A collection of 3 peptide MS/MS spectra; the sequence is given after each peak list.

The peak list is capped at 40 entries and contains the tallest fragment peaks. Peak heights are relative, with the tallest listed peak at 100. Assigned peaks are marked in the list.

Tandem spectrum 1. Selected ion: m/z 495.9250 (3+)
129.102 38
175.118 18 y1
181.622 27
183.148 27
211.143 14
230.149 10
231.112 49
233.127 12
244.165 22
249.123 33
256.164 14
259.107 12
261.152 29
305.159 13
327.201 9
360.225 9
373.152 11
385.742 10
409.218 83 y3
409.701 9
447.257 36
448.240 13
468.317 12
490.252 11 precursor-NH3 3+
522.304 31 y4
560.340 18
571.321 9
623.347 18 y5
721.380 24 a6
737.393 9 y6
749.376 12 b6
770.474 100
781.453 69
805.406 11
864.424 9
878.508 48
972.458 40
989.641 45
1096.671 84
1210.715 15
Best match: [Gln->pyro-Glu]-QKVHC[Carbamidomethyl]LNTLFSR - strong, 90%
Protein match: Probable ATP-dependent RNA helicase DDX6 (DDX6, P26196)
Position in protein: 320-331
Organism: Homo sapiens
Residues the ladder does not order: Q1-L6, F10-S11

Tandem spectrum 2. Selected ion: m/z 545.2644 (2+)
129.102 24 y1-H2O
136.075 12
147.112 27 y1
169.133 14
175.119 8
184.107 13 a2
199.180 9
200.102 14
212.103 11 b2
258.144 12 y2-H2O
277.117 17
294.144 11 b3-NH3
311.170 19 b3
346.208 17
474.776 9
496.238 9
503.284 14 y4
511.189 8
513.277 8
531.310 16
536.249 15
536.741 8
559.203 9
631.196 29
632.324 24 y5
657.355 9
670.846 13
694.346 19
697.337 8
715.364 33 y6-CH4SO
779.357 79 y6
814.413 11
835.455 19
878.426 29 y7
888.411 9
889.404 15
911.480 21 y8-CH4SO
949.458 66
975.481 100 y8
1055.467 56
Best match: NPVM[Oxidation]ELNEK - very strong, 99%
Residues the ladder does not order: L6-E8

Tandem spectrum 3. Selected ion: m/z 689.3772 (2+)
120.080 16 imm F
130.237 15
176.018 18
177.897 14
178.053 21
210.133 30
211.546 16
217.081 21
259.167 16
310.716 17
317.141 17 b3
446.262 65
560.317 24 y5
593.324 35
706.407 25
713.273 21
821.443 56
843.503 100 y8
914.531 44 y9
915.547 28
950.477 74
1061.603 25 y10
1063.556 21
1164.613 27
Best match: TTNFAGILSQGLR - strong, 90%
Protein match: Poly [ADP-ribose] polymerase 1 (PARP1, P09874)
Position in protein: 866-878
Organism: Homo sapiens
Residues the ladder does not order: T1-N3, G6-L8, S9-R13

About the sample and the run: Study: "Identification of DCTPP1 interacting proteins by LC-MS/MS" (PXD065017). Sample origin: Homo sapiens. Digest: trypsin. Instrument: Orbitrap Eclipse. Where isotope peaks gave a fragment's charge, it was converted to its singly charged m/z.